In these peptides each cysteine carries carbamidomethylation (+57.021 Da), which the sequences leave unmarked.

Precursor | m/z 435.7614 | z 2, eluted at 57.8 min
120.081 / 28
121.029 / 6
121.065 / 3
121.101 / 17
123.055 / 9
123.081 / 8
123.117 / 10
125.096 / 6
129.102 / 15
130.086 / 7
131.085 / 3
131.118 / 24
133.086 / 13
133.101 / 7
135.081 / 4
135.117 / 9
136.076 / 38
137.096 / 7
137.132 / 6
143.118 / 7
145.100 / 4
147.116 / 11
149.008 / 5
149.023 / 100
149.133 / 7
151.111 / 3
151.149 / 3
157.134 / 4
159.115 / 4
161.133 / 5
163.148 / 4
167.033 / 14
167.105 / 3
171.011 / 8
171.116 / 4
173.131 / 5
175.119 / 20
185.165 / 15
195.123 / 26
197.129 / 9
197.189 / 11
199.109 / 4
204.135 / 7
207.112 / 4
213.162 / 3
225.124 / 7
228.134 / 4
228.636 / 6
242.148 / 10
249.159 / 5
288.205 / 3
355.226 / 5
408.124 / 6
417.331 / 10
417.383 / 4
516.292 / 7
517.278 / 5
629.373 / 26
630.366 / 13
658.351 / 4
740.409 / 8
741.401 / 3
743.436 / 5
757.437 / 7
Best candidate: LQLNNLR
ID confidence: 90%
Modifications: none; Molecular formula: C37H67N13O11; Share of listed intensity explained: 14%; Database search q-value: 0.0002
Peaks accounted for:
120.081 / 28 none
121.029 / 6 none
121.065 / 3 none
121.101 / 17 none
123.055 / 9 none
123.081 / 8 none
123.117 / 10 none
125.096 / 6 none
129.102 / 15 none
130.086 / 7 none
131.085 / 3 none
131.118 / 24 none
133.086 / 13 none
133.101 / 7 none
135.081 / 4 none
135.117 / 9 none
136.076 / 38 none
137.096 / 7 none
137.132 / 6 none
143.118 / 7 none
145.100 / 4 none
147.116 / 11 none
149.008 / 5 none
149.023 / 100 none
149.133 / 7 none
151.111 / 3 none
151.149 / 3 none
157.134 / 4 none
159.115 / 4 none
161.133 / 5 none
163.148 / 4 none
167.033 / 14 none
167.105 / 3 none
171.011 / 8 none
171.116 / 4 none
173.131 / 5 none
175.119 / 20 y1
185.165 / 15 none
195.123 / 26 none
197.129 / 9 none
197.189 / 11 none
199.109 / 4 none
204.135 / 7 none
207.112 / 4 none
213.162 / 3 none
225.124 / 7 b2-NH3
228.134 / 4 none
228.636 / 6 none
242.148 / 10 b2
249.159 / 5 none
288.205 / 3 y2
355.226 / 5 none
408.124 / 6 none
417.331 / 10 none
417.383 / 4 none
516.292 / 7 y4
517.278 / 5 none
629.373 / 26 y5
630.366 / 13 none
658.351 / 4 none
740.409 / 8 y6-NH3
741.401 / 3 none
743.436 / 5 none
757.437 / 7 y6

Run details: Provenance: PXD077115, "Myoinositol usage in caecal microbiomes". Organism(s): Gallus gallus. Sample details: material: enrichment culture cell pellet from caecal digesta; treatment: 13C-labelled myo-inositol, 1 mM; dose: 1 mM; time: 8 hour incubation; medium: anaerobic minimal medium, 39 °C. The enzyme used for digestion was trypsin. Instrument used: Q Exactive HF. Fragmentation used: HCD.